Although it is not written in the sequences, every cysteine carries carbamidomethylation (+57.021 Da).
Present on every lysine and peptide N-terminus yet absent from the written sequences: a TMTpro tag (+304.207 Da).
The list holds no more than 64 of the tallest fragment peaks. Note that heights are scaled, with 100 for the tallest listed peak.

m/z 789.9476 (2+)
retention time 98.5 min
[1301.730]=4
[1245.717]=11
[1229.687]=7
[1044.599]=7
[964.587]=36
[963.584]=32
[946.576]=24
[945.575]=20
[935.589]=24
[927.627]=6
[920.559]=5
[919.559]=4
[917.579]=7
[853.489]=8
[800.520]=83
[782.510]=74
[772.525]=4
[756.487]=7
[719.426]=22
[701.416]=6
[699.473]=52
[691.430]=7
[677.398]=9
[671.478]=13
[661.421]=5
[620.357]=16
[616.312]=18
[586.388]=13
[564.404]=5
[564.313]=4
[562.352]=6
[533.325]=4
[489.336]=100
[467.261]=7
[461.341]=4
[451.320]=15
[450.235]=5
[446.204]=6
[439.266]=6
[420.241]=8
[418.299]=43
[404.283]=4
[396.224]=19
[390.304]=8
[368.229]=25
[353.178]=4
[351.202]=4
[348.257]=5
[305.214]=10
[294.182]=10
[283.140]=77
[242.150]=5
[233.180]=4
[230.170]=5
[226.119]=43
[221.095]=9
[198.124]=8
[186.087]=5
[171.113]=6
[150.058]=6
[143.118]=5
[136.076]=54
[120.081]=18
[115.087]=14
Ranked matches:
1) LAPITYPQGLAM (prob. 0.99)
Modifications: only the fixed ones
Elemental formula: C67[13C]7H120N14[15N]2O19S
Monoisotopic mass: 1577.8812 Da
Matched intensity: 75%
Backbone bonds with an ion: 9 of 11
Protein's organism: Rattus norvegicus
Observed mass: 1577.881 Da
Stretches of unproven order: P7-G9
Fragment annotation: 136.076 -> imm. Y | 143.118 -> internal GL-CO | 150.058 -> y1 | 171.113 -> internal GL | 186.087 -> internal QG | 198.124 -> internal PQ-CO | 221.095 -> y2 | 226.119 -> internal PQ | 242.150 -> internal GLA | 283.140 -> internal PQG | 305.214 -> cleaved tag | 390.304 -> a1 | 396.224 -> internal PQGL | 418.299 -> b1 | 446.204 -> internal YPQG | 461.341 -> a2 | 467.261 -> internal PQGLA | 489.336 -> b2 | 586.388 -> b3 | 616.312 -> y6 | 671.478 -> a4 | 699.473 -> b4 | 772.525 -> a5 | 782.510 -> b5-H2O | 800.520 -> b5 | 935.589 -> a6 | 945.575 -> b6-H2O | 946.576 -> b6-H2O+i | 963.584 -> b6 | 964.587 -> b6+i | 1245.717 -> b9

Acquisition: Organism: Rattus norvegicus. Sample conditions: material: hippocampus; time: aged (70 weeks old at start); tmt mix: ethanol gavage and water gavage rats; fraction: 13. Proteins were proteolysed with trypsin. Spectrometer: Q Exactive HF.